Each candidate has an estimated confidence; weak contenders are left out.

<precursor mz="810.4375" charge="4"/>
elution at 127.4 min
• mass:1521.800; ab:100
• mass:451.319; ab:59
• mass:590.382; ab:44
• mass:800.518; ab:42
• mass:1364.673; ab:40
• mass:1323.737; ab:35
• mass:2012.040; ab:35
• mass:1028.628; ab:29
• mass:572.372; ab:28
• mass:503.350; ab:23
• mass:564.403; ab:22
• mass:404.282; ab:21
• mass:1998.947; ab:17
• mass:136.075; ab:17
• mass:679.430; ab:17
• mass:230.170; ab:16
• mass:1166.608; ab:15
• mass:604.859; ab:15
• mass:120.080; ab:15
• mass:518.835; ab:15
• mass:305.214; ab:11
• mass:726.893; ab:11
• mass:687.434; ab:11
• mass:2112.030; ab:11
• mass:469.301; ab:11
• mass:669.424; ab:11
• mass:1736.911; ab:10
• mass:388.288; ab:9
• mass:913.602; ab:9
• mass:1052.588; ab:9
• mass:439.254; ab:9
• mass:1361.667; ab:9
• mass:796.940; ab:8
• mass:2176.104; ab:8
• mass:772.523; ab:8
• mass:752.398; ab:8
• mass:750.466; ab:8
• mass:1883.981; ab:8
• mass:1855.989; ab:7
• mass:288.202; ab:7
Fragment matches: 451.319 is y1 +K[TMTpro], 564.403 is y2 +L, 679.430 is y3 +D, 750.466 is y4 +A, 1998.947 is y15, 2112.030 is y16 +I, 404.282 is b1 +[TMTpro]-V, 503.350 is b2 +V, 590.382 is b3 +S, 687.434 is b4 +P, 800.518 is b5 +I, 913.602 is b6 +I, 1028.628 is b7 +D, 1736.911 is b13, 1883.981 is b14 +F, 2012.040 is b15 +Q, 572.372 is b3-H2O, 669.424 is b4-H2O, 772.523 is a5, 1855.989 is a14, 439.254 is internal PIID, 120.080 is immonium F, 136.075 is immonium Y, 305.214 is cleaved tag
Match: [TMTpro]-VVSPIIDVINMDNFQYVGASADLK[TMTpro] with a sodium ion in place of a proton (+21.982 Da) (unlocalised)
Reliability: 0.90
Other contenders: none found
Measured neutral mass: 3237.721 Da

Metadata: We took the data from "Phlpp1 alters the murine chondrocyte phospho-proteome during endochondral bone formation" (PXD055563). organism=Mus musculus. Digestion: trypsin. Which instrument? Orbitrap Fusion Lumos.